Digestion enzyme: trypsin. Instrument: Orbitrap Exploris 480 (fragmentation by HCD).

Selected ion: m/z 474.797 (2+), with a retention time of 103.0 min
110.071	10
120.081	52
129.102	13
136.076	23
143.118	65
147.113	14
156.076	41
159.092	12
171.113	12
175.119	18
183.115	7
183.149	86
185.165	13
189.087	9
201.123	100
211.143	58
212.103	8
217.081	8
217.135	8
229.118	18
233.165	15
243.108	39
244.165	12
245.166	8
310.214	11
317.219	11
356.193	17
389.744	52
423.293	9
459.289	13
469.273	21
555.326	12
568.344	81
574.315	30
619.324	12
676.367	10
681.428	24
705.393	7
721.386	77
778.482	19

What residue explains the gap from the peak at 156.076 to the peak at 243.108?
They sit 87.032 apart, and that matches serine (S) (residue mass 87.032).

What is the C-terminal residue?
Histidine, symbol H.

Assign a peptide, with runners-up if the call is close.
GLPIVLISH
Assignment confidence: 0.98

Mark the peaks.
568.344 [y5] | 143.118 [a2] | 389.744 [y7++] | 156.076 [y1] | 243.108 [y2] | 681.428 [y6] | 469.273 [y4] | 778.482 [y7] | 356.193 [y3] | 171.113 [b2] | 310.214 [int PIV] | 110.071 [immonium H] | 423.293 [int LPIV]

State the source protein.
ATP-binding component of ABC transporter (RL0491, Q1MM18, Rhizobium johnstonii), residues 206 to 214 (not unique: other genes encoding it, 10).

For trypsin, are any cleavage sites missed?
It has none.